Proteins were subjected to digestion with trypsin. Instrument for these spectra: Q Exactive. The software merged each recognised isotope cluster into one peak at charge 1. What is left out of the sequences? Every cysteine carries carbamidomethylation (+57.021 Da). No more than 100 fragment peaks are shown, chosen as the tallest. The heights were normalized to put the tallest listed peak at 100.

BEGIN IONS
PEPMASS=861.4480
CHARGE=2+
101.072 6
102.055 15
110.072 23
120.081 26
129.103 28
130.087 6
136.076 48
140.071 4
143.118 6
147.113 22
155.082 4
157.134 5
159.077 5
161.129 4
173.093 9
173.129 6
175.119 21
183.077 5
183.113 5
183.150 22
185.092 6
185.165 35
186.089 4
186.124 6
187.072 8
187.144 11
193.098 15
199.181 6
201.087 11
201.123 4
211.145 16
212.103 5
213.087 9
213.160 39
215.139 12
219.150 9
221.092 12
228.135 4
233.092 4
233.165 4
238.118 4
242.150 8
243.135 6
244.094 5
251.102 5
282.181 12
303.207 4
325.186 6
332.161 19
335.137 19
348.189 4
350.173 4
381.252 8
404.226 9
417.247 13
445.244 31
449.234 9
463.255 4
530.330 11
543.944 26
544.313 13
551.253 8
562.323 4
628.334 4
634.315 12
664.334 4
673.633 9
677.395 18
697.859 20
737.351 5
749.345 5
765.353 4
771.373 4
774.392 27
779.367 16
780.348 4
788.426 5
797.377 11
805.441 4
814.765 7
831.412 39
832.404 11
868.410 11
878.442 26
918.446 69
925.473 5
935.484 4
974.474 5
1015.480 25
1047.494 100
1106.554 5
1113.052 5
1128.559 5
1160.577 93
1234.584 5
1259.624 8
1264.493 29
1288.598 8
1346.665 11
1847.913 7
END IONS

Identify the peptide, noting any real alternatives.
LVYSVIESGPCLSAAR (secure)

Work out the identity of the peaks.
175.119 is y_1 | 404.226 is y_4 | 774.392 is y_7 | 831.412 is y_8 | 918.446 is y_9 | 1047.494 is y_10 | 1160.577 is y_11 | 1259.624 is y_12 | 1346.665 is y_13 | 213.160 is b_2 | 463.255 is b_4 | 562.323 is b_5 | 445.244 is b_4-H2O | 544.313 is b_5-H2O | 185.165 is a_2 | 155.082 is int. GP | 159.077 is int. SA | 173.129 is int. LS-CO | 183.113 is int. LS-H2O | 201.123 is int. LS | 215.139 is int. IE-CO | 233.092 is int. YS-H2O | 243.135 is int. IE | 251.102 is int. YS | 332.161 is int. VYS-H2O | 350.173 is int. VYS | 102.055 is immonium E | 136.076 is immonium Y